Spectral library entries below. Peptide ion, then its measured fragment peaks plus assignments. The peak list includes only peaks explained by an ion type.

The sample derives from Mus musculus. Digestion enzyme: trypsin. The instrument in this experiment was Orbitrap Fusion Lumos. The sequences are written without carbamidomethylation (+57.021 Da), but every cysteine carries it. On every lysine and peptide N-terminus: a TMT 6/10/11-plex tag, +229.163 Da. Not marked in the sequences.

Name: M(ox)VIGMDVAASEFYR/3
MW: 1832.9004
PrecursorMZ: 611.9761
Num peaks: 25
120.08 40 imm(F)
136.08 44 imm(Y)
158.09 14 y1-NH3
175.12 51 y1
230.17 100 tag ion
304.10 10 internal GMD
321.16 20 y2-NH3
338.18 9 y2
377.21 20 b1
412.28 14 b2-CH4SO
448.28 10 a2
468.23 9 y3-NH3
476.28 31 b2
485.25 21 y3
525.36 15 b3-CH4SO
582.38 22 b4-CH4SO
589.36 34 b3
614.30 11 y4
646.38 39 b4
701.33 32 y5
772.36 44 y6
828.45 72 b6-CH4SO
843.40 46 y7
892.45 67 b6
942.47 10 y8
Match confidence: near certain, 99%

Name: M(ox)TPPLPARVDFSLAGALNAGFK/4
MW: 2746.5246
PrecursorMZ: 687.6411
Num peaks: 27
120.08 21 imm(F)
158.09 8 internal NA-CO
186.09 13 internal NA
228.13 12 internal LN
230.17 44 tag ion
376.28 79 y1
377.21 11 b1
414.26 18 b2-CH4SO
478.25 23 b2
523.35 38 y2
580.37 100 y3
630.37 12 y11-H2O²⁺
630.87 17 y11-H2O²⁺+i
651.40 36 y4
662.37 12 b10²⁺
662.87 14 b10²⁺+i
721.45 8 b5-CH4SO
735.90 5 b11²⁺
736.41 9 b11²⁺+i
748.42 23 y5-NH3
765.45 30 y5
779.42 27 b12²⁺
785.45 11 b5
835.96 17 b13²⁺
871.48 6 b14²⁺
899.99 22 b15²⁺
935.51 10 b16²⁺
Match confidence: near certain, 99%